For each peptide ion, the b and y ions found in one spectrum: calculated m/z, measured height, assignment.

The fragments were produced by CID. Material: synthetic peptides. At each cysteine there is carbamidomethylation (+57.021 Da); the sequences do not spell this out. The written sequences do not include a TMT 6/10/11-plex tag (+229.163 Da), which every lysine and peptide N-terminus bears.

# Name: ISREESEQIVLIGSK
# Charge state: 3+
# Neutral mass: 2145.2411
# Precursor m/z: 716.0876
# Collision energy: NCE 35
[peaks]
1) moz 376.2757 int 6 id y(1)
2) moz 422.7399 int 2 id b(5)^2
3) moz 463.3078 int 14 id y(2)
4) moz 520.3292 int 65 id y(3)
5) moz 530.7772 int 8 id b(7)^2
6) moz 586.3874 int 1 id b(3)
7) moz 594.8065 int 10 id b(8)^2
8) moz 633.4133 int 35 id y(4)
9) moz 651.8951 int 41 id y(10)^2
10) moz 700.8828 int 48 id b(10)^2
11) moz 746.4974 int 23 id y(5)
12) moz 757.4248 int 100 id b(11)^2
13) moz 813.9669 int 49 id b(12)^2
14) moz 842.4776 int 21 id b(13)^2
15) moz 845.5658 int 11 id y(6)
16) moz 885.9936 int 8 id b(14)^2
17) moz 902.5043 int 2 id y(14)^2
18) moz 958.6498 int 3 id y(7)
19) moz 1060.5472 int 1 id b(7)
20) moz 1086.7084 int 2 id y(8)
21) moz 1188.6058 int 3 id b(8)
22) moz 1301.6898 int 2 id b(9)
23) moz 1302.7831 int 2 id y(10)
24) moz 1400.7583 int 2 id b(10)
25) moz 1513.8423 int 1 id b(11)

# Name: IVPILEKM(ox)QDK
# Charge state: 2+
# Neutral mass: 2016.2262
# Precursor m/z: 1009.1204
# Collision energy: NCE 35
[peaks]
1) moz 343.2543 int 42 id b(1)
2) moz 376.2757 int 93 id y(1)
3) moz 442.3227 int 97 id b(2)
4) moz 491.3027 int 5 id y(2)
5) moz 539.3754 int 5 id b(3)
6) moz 562.3309 int 4 id y(5)^2
7) moz 619.3613 int 5 id y(3)
8) moz 626.8522 int 3 id y(6)^2
9) moz 652.4595 int 18 id b(4)
10) moz 683.3942 int 4 id y(7)^2
11) moz 699.9434 int 2 id b(8)^2
12) moz 763.9727 int 3 id b(9)^2
13) moz 765.5436 int 17 id b(5)
14) moz 766.3967 int 12 id y(4)
15) moz 788.4626 int 67 id y(9)^2
16) moz 821.4861 int 78 id b(10)^2
17) moz 837.9969 int 40 id y(10)^2
18) moz 894.5862 int 34 id b(6)
19) moz 1123.6545 int 19 id y(5)
20) moz 1251.8441 int 19 id b(7)
21) moz 1252.6971 int 21 id y(6)
22) moz 1365.7812 int 14 id y(7)
23) moz 1398.8795 int 5 id b(8)
24) moz 1478.8652 int 2 id y(8)
25) moz 1526.9380 int 4 id b(9)
26) moz 1575.9181 int 100 id y(9)
27) moz 1641.9650 int 73 id b(10)
28) moz 1674.9865 int 18 id y(10)

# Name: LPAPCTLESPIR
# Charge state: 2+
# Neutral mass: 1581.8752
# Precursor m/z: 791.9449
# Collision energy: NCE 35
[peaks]
1) moz 343.2543 int 28 id b(1)
2) moz 385.2558 int 1 id y(3)
3) moz 440.3070 int 2 id b(2)
4) moz 472.2878 int 17 id y(4)
5) moz 511.3441 int 7 id b(3)
6) moz 536.7764 int 7 id y(9)^2
7) moz 601.3304 int 2 id y(5)
8) moz 620.8214 int 2 id y(11)^2
9) moz 714.4145 int 2 id y(6)
10) moz 768.4276 int 1 id b(5)
11) moz 815.4622 int 3 id y(7)
12) moz 869.4752 int 2 id b(6)
13) moz 975.4928 int 2 id y(8)
14) moz 982.5593 int 2 id b(7)
15) moz 1072.5455 int 14 id y(9)
16) moz 1111.6019 int 16 id b(8)
17) moz 1143.5826 int 2 id y(10)
18) moz 1198.6339 int 4 id b(9)
19) moz 1240.6354 int 100 id y(11)
20) moz 1408.7708 int 2 id b(11)

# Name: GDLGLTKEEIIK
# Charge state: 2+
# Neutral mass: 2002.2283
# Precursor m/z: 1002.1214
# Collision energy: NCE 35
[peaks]
1) moz 287.1917 int 1 id b(1)
2) moz 376.2757 int 21 id y(1)
3) moz 402.2186 int 18 id b(2)
4) moz 489.3598 int 14 id y(2)
5) moz 515.3027 int 6 id b(3)
6) moz 572.3242 int 10 id b(4)
7) moz 602.4438 int 14 id y(3)
8) moz 609.3971 int 2 id y(6)^2
9) moz 636.8818 int 4 id b(8)^2
10) moz 659.9210 int 5 id y(7)^2
11) moz 685.4082 int 9 id b(5)
12) moz 701.4031 int 24 id b(9)^2
13) moz 716.4630 int 5 id y(8)^2
14) moz 731.4865 int 15 id y(4)
15) moz 744.9737 int 10 id y(9)^2
16) moz 757.9451 int 29 id b(10)^2
17) moz 786.4559 int 4 id b(6)
18) moz 801.5157 int 100 id y(10)^2
19) moz 814.4872 int 24 id b(11)^2
20) moz 859.0292 int 9 id y(11)^2
21) moz 860.5291 int 12 id y(5)
22) moz 1143.7137 int 6 id b(7)
23) moz 1217.7870 int 8 id y(6)
24) moz 1272.7563 int 14 id b(8)
25) moz 1318.8346 int 14 id y(7)
26) moz 1401.7990 int 16 id b(9)
27) moz 1431.9187 int 3 id y(8)
28) moz 1488.9402 int 9 id y(9)
29) moz 1514.8831 int 15 id b(10)
30) moz 1602.0242 int 15 id y(10)
31) moz 1627.9670 int 20 id b(11)
32) moz 1717.0511 int 2 id y(11)

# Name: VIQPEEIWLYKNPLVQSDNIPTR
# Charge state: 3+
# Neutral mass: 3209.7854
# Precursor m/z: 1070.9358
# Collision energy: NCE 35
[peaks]
1) moz 329.2386 int 10 id b(1)
2) moz 373.2194 int 11 id y(3)
3) moz 442.3227 int 18 id b(2)
4) moz 486.3035 int 3 id y(4)
5) moz 570.3813 int 33 id b(3)
6) moz 571.8118 int 7 id y(10)^2
7) moz 600.3464 int 59 id y(5)
8) moz 667.4340 int 1 id b(4)
9) moz 715.3734 int 5 id y(6)
10) moz 796.4766 int 8 id b(5)
11) moz 802.4053 int 13 id y(7)
12) moz 855.9886 int 13 id y(13)^2
13) moz 925.5192 int 16 id b(6)
14) moz 929.5476 int 49 id b(11)^2
15) moz 930.4639 int 24 id y(8)
16) moz 937.5203 int 21 id y(14)^2
17) moz 986.5690 int 87 id b(12)^2
18) moz 994.0623 int 16 id y(15)^2
19) moz 1029.5323 int 19 id y(9)
20) moz 1035.0955 int 16 id b(13)^2
21) moz 1038.6033 int 38 id b(7)
22) moz 1087.1021 int 12 id y(16)^2
23) moz 1091.6375 int 25 id b(14)^2
24) moz 1141.1716 int 36 id b(15)^2
25) moz 1142.6165 int 9 id y(10)
26) moz 1143.6440 int 15 id y(17)^2
27) moz 1205.2009 int 22 id b(16)^2
28) moz 1208.1653 int 15 id y(18)^2
29) moz 1224.6826 int 13 id b(8)
30) moz 1239.6692 int 58 id y(11)
31) moz 1248.7169 int 5 id b(17)^2
32) moz 1272.6866 int 5 id y(19)^2
33) moz 1306.2305 int 100 id b(18)^2
34) moz 1321.2130 int 55 id y(20)^2
35) moz 1337.7666 int 14 id b(9)
36) moz 1353.7122 int 34 id y(12)
37) moz 1363.2520 int 27 id b(19)^2
38) moz 1385.2423 int 20 id y(21)^2
39) moz 1419.7939 int 53 id b(20)^2
40) moz 1441.7843 int 94 id y(22)^2
41) moz 1500.8300 int 9 id b(10)
42) moz 1518.8441 int 23 id b(22)^2
43) moz 1710.9700 int 10 id y(13)
44) moz 1858.0879 int 4 id b(11)
45) moz 1874.0333 int 7 id y(14)
46) moz 1972.1309 int 6 id b(12)
47) moz 1987.1174 int 4 id y(15)